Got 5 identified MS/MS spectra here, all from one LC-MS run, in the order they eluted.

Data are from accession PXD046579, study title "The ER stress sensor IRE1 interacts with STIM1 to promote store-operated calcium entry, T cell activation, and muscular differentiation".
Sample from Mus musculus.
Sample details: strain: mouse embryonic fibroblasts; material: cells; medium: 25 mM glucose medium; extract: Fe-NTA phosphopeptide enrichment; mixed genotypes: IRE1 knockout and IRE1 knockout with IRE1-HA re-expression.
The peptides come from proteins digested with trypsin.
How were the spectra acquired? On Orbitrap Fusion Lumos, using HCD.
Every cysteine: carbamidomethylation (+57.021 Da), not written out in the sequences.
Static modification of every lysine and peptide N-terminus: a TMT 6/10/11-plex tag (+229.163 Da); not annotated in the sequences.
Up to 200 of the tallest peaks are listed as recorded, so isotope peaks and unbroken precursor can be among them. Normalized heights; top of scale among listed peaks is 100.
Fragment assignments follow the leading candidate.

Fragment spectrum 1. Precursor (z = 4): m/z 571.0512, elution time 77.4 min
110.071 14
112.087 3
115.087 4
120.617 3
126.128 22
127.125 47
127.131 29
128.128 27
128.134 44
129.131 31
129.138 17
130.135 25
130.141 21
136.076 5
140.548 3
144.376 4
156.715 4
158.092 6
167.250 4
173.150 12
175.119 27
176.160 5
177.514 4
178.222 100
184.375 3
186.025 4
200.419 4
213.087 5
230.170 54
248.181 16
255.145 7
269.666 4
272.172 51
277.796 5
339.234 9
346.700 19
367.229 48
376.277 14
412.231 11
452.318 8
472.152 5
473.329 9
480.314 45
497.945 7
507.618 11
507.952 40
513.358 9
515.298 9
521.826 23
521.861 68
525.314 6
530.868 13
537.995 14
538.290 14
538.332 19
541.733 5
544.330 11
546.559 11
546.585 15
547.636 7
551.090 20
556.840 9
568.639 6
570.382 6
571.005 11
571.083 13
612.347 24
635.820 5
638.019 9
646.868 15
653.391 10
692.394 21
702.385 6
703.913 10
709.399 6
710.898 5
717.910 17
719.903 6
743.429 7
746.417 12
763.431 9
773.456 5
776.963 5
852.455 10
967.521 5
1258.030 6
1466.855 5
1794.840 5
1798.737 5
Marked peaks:
175.119 y1 +R
272.172 y2 +P
367.229 b1 +H
480.314 b2 +L
692.394 b4 +PD
346.700 b4++
763.431 b5 +A
653.391 b8++ +QGK
717.910 b9++ +E
158.092 y1-NH3
255.145 y2-NH3
412.231 y4-H3PO4
525.314 y5-H3PO4
612.347 y6-H3PO4
646.868 y10-H3PO4++
710.898 y11-H3PO4++
746.417 y12-H3PO4++
852.455 y14-H3PO4++
709.399 b9-NH3++
339.234 a1
452.318 a2
546.559 precursor-H3PO4++++
544.330 GKE internal
110.071 Imm-H
112.087 Imm-R-NH3
230.170 intact tag
126.128 reporter
127.125 reporter
127.131 reporter
128.128 reporter
128.134 reporter
129.131 reporter
129.138 reporter
130.135 reporter
130.141 reporter
Putative peptide: HLPDAQGKEHSLAS[+79.9663]PR - 99%
Bonds covered: 8 of 15

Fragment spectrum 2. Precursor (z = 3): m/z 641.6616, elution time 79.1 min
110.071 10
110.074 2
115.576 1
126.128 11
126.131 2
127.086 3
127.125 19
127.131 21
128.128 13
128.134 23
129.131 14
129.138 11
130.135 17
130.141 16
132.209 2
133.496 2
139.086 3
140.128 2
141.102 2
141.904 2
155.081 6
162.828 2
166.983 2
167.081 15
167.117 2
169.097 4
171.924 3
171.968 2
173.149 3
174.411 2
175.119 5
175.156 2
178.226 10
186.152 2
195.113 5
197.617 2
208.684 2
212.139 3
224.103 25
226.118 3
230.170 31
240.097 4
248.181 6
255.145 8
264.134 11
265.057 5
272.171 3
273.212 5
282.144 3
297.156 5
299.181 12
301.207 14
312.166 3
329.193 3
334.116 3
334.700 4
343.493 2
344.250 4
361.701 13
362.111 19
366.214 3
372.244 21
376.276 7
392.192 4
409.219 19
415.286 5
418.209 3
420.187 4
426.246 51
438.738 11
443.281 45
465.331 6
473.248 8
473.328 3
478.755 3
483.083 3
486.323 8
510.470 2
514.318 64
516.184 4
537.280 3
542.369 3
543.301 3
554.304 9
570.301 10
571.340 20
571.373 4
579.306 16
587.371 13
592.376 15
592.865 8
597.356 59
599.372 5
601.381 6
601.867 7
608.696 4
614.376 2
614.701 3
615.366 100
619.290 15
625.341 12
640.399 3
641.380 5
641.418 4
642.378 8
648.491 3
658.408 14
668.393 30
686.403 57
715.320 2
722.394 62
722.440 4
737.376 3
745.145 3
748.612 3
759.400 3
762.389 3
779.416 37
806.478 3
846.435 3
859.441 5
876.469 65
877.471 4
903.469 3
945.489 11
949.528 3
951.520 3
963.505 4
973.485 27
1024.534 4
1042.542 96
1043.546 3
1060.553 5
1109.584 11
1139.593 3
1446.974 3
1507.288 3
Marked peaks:
175.119 y1 +R
272.171 y2 +P
329.193 y3 +G
426.246 y4 +P
554.304 y5 +Q
625.341 y6 +A
722.394 y7 +P
361.701 y7++
779.416 y8 +G
876.469 y9 +P
438.738 y9++
619.290 y12++ +PPS[+79.9663]
301.207 b1 +A
372.244 b2 +A
443.281 b3 +A
514.318 b4 +A
615.366 b5 +T
686.403 b6 +A
255.145 y2-NH3
312.166 y3-NH3
409.219 y4-NH3
537.280 y5-NH3
762.389 y8-NH3
859.441 y9-NH3
945.489 y10-H3PO4
473.248 y10-H3PO4++
1042.542 y11-H3PO4
1139.593 y12-H3PO4
570.301 y12-H3PO4++
597.356 b5-H2O
668.393 b6-H2O
949.528 b9-H3PO4
273.212 a1
344.250 a2
415.286 a3
486.323 a4
587.371 a5
658.408 a6
127.086 PG-CO internal
141.102 AP-CO internal
155.081 PG internal
167.117 PP-CO internal
169.097 AP internal
195.113 PP internal
226.118 QP internal
265.057 PS[+79.9663] internal
297.156 PAQ internal
362.111 PPS[+79.9663] internal
516.184 PPS[+79.9663]PG internal
230.170 intact tag
126.128 reporter
126.131 reporter
127.125 reporter
127.131 reporter
128.128 reporter
128.134 reporter
129.131 reporter
129.138 reporter
130.135 reporter
130.141 reporter
877.471 y9 isotope
1043.546 y11-H3PO4 isotope
Putative peptide: AAAATAPPS[+79.9663]PGPAQPGPR - 99%
Bonds covered: 15 of 17

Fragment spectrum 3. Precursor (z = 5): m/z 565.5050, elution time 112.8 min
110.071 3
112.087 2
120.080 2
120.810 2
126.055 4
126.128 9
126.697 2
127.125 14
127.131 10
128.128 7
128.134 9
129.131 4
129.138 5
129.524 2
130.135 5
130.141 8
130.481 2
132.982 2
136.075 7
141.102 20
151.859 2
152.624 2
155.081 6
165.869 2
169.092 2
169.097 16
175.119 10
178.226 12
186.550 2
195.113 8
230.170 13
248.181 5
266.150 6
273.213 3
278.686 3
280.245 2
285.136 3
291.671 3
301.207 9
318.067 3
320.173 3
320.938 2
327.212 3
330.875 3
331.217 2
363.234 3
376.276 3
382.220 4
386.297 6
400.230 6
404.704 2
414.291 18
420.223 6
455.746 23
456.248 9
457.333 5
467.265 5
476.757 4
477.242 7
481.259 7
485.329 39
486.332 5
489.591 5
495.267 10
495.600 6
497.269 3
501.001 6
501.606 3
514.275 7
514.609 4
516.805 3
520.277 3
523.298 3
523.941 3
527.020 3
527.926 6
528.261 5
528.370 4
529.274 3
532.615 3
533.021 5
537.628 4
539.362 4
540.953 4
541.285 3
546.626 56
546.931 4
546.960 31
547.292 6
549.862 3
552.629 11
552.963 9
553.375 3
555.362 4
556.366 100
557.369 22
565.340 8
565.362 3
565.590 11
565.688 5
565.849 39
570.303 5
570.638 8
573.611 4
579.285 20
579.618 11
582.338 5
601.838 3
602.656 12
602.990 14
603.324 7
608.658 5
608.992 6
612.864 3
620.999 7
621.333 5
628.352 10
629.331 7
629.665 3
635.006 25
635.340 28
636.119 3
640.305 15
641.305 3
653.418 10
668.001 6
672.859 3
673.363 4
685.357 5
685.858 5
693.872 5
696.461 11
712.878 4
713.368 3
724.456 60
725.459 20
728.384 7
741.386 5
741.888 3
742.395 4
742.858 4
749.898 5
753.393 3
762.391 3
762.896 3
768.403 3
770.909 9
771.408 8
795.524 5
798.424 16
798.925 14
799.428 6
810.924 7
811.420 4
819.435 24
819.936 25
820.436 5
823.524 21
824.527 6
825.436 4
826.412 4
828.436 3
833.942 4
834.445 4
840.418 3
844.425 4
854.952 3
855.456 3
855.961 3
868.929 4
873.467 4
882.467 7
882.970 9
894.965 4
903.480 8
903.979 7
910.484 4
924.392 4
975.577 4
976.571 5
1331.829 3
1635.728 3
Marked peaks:
175.119 y1 +R
400.230 y3 +PQ
529.274 y4 +E
910.484 y7 +PQR
455.746 y7++
742.858 y12++
527.926 y13+++ +P
546.931 y14+++ +G
579.285 y15+++ +P
301.207 b1 +A
414.291 b2 +L
485.329 b3 +A
556.366 b4 +A
653.418 b5 +P
724.456 b6 +A
823.524 b7 +V
382.220 y3-H2O
693.872 y12-H3PO4++
770.909 y14-H3PO4++
819.435 y15-H3PO4++
854.952 y16-H3PO4++
903.480 y17-H3PO4++
273.213 a1
386.297 a2
457.333 a3
528.370 a4
696.461 a6
795.524 a7
141.102 AP-CO internal
155.081 PG internal
169.097 AP internal
195.113 PP internal
266.150 PPA internal
420.223 PPAPG internal
112.087 Imm-R-NH3
230.170 intact tag
126.128 reporter
127.125 reporter
127.131 reporter
128.128 reporter
128.134 reporter
129.131 reporter
129.138 reporter
130.135 reporter
130.141 reporter
456.248 y7++ isotope
486.332 b3 isotope
528.261 y13+++ isotope
557.369 b4 isotope
579.618 y15+++ isotope
725.459 b6 isotope
771.408 y14-H3PO4++ isotope
819.936 y15-H3PO4++ isotope
820.436 y15-H3PO4++ 2nd isotope
824.527 b7 isotope
855.456 y16-H3PO4++ isotope
855.961 y16-H3PO4++ 2nd isotope
903.979 y17-H3PO4++ isotope
Putative peptide: ALAAPAVPPAPGPPGPRS[+79.9663]PQREPQR - 99%
Bonds covered: 15 of 24

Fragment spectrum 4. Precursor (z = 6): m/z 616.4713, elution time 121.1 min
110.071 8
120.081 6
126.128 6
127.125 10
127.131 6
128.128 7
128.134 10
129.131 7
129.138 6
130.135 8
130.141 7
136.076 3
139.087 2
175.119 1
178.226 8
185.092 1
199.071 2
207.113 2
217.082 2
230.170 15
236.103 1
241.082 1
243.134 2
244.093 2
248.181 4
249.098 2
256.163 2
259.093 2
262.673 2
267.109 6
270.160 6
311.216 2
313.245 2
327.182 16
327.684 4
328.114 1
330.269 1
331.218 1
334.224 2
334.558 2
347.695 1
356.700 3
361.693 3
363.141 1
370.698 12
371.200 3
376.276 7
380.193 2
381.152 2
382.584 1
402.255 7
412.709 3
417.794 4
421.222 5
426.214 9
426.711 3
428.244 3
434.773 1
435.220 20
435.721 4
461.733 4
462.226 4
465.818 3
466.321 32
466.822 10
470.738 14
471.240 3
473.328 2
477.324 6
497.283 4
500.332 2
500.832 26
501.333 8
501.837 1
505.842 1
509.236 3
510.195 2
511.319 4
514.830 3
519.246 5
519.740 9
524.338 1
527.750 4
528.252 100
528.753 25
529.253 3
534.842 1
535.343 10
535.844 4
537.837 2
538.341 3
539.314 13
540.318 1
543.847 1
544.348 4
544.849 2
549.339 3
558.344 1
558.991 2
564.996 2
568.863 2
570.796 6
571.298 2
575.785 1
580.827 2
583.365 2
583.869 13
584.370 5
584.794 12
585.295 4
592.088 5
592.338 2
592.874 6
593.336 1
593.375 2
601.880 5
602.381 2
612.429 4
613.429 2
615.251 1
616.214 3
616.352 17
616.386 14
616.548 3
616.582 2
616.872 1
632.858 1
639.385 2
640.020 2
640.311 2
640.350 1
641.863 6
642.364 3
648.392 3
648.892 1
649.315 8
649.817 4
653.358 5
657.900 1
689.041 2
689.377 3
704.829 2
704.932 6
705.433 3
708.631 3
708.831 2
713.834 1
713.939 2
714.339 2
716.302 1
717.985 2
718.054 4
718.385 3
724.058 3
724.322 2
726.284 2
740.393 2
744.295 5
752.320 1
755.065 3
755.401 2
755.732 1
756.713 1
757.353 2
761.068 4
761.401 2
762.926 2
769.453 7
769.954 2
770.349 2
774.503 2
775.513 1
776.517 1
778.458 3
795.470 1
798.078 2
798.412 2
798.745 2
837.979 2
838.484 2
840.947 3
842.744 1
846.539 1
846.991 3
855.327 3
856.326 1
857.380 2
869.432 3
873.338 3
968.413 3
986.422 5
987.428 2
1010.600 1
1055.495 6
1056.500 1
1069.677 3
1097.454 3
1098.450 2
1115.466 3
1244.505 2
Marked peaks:
376.276 y1 +K
477.324 y2 +T
417.794 y3++ +K
466.321 y4++ +P
311.216 y4+++
641.863 y7++ +PSS[+79.9663]
428.244 y7+++
762.926 y9++ +LE
756.713 y15+++
842.744 y17+++ +EE
331.218 b1 +T
402.255 b2 +A
539.314 b3 +H
270.160 b3++
653.358 b4 +N
327.182 b4++
740.393 b5 +S
370.698 b5++
869.432 b6 +E
435.220 b6++
470.738 b7++ +A
1055.495 b8 +D
528.252 b8++
584.794 b9++ +L
649.315 b10++ +E
713.834 b11++ +E
757.353 b12++ +S
500.832 y5-H3PO4++
544.348 y6-H3PO4++
592.874 y7-H3PO4++
632.858 y7-H2O++
713.939 y9-H3PO4++
778.458 y10-H3PO4++
846.991 y11-H3PO4++
361.693 b5-H2O++
426.214 b6-H2O++
461.733 b7-H2O++
462.226 b7-NH3++
519.246 b8-H2O++
519.740 b8-NH3++
575.785 b9-H2O++
640.311 b10-H2O++
704.829 b11-H2O++
511.319 a3
185.092 PS internal
199.071 SE-H2O internal
217.082 SE internal
241.082 EE-H2O internal
243.134 LE internal
244.093 NE internal
249.098 EH-H2O internal
259.093 EE internal
267.109 EH internal
363.141 NEH-H2O internal
380.193 HEL internal
381.152 NEH internal
509.236 EHEL internal
510.195 NEHE internal
110.071 Imm-H
120.081 Imm-F
230.170 intact tag
126.128 reporter
127.125 reporter
127.131 reporter
128.128 reporter
128.134 reporter
129.131 reporter
129.138 reporter
130.135 reporter
130.141 reporter
327.684 b4++ isotope
371.200 b5++ isotope
435.721 b6++ isotope
466.822 y4++ isotope
471.240 b7++ isotope
501.333 y5-H3PO4++ isotope
501.837 y5-H3PO4++ 2nd isotope
528.753 b8++ isotope
529.253 b8++ 2nd isotope
540.318 b3 isotope
544.849 y6-H3PO4++ isotope
585.295 b9++ isotope
593.375 y7-H3PO4++ isotope
642.364 y7++ isotope
649.817 b10++ isotope
714.339 b11++ isotope
1056.500 b8 isotope
Putative peptide: TAHNSEADLEESFNEHELEPSS[+79.9663]PKTK - 95%; else TAHNSEADLEESFNEHELEPS[+79.9663]SPKTK - 5%
Bonds covered: 18 of 25

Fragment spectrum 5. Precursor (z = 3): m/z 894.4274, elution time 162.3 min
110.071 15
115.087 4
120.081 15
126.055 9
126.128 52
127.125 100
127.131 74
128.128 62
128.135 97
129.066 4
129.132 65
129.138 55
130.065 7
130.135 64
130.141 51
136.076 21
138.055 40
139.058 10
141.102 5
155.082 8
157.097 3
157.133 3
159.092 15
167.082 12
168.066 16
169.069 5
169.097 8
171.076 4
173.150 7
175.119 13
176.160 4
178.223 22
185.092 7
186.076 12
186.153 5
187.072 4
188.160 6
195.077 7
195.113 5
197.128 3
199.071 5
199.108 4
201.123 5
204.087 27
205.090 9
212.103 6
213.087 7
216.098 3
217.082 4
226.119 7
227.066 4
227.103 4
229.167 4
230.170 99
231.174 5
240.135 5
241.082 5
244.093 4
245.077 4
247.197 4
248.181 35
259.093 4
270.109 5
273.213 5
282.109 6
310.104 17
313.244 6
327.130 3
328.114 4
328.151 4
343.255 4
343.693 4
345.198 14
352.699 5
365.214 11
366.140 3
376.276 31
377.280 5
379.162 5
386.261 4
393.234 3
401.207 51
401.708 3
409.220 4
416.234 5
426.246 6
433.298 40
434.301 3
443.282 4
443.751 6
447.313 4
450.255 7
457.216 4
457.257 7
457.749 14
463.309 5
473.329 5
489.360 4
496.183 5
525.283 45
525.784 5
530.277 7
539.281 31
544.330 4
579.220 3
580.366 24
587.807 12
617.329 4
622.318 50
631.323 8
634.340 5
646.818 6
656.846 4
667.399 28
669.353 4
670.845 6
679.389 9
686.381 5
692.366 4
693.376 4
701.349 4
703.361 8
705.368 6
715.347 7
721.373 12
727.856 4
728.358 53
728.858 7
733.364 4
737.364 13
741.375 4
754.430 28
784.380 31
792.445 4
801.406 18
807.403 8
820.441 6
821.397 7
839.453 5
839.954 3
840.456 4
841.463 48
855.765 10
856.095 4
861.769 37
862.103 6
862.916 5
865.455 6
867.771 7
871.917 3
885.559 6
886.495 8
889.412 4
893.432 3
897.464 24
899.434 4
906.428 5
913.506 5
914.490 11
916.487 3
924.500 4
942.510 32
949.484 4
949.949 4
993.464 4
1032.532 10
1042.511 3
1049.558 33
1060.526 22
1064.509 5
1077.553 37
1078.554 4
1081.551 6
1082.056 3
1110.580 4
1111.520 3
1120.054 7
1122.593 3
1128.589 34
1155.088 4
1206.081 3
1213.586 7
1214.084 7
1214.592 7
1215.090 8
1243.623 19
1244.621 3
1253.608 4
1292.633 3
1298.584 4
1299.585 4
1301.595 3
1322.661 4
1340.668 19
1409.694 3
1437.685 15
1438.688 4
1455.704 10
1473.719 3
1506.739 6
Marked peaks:
376.276 y1 +K
433.298 y2 +G
580.366 y3 +F
667.399 y4 +S
754.430 y5 +S
841.463 y6 +S
942.510 y7 +T
1128.589 y8 +W
1243.623 y9 +D
622.318 y9++
1340.668 y10 +P
670.845 y10++
345.198 b1 +D
416.234 b2 +A
530.277 b3 +N
686.381 b4 +R
343.693 b4++
801.406 b5 +D
401.207 b5++
914.490 b6 +L
457.749 b6++
1077.553 b7 +Y
539.281 b7++
587.807 b8++ +P
924.500 y7-H2O
1110.580 y8-H2O
1322.661 y10-H2O
1409.694 y11-H3PO4
1506.739 y12-H3PO4
1120.054 y18-H3PO4++
669.353 b4-NH3
784.380 b5-NH3
897.464 b6-NH3
1060.526 b7-NH3
1455.704 b11-H3PO4
728.358 b11-H3PO4++
821.397 b12-H3PO4++
871.917 b13-H3PO4++
886.495 a6
1049.558 a7
861.769 precursor-H3PO4+++
185.092 PD-CO internal
213.087 PD internal
379.162 SSFG internal
457.216 ANRD internal
120.081 Imm-F
136.076 Imm-Y
159.092 Imm-W
230.170 intact tag
126.128 reporter
127.125 reporter
127.131 reporter
128.128 reporter
128.135 reporter
129.132 reporter
129.138 reporter
130.135 reporter
130.141 reporter
231.174 intact tag isotope
377.280 y1 isotope
401.708 b5++ isotope
434.301 y2 isotope
728.858 b11-H3PO4++ isotope
862.103 precursor-H3PO4+++ isotope
1078.554 b7 isotope
1244.621 y9 isotope
Putative peptide: DANRDLYPS[+79.9663]PDWTSSSFGK - 99%
Bonds covered: 18 of 18